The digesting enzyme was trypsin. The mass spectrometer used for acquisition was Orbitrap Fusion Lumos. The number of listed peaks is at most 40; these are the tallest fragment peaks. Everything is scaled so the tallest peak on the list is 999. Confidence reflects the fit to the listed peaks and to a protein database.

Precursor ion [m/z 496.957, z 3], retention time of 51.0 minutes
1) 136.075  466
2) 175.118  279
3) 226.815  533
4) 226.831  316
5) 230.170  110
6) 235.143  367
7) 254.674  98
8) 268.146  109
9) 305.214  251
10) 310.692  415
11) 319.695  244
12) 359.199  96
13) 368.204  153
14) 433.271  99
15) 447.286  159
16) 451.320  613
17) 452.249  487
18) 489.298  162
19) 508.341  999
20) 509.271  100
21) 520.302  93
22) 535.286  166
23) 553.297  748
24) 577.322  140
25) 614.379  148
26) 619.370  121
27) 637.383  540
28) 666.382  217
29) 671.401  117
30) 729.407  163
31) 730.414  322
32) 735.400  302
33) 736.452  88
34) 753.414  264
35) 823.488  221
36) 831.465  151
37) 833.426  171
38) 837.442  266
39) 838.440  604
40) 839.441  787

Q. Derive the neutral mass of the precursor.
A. M = (m/z − 1.00728) × 3 = 1487.849 Da.

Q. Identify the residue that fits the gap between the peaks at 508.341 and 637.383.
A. The residue mass of glutamate (E) is 129.043, which matches the gap of 129.042.

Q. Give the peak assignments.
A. {"y1": 451.320, "y2": 508.341, "y2++": 254.674, "y3": 637.383, "y4": 736.452, "y5": 823.488, "b1": 452.249, "b2": 553.297, "b3": 666.382, "b4": 753.414, "y3-H2O": 619.370, "b2-CH4SO": 489.298, "b2-H2O": 535.286, "b4-H2O": 735.400, "cleaved tag": 305.214}

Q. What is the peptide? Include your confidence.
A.
1) [+304.2071]-M[+15.9949]TISVEGK[+304.2071] - firm

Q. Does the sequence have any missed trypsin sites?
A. Missed cleavages: none.

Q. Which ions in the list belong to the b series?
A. b1, b2, b3 and b4.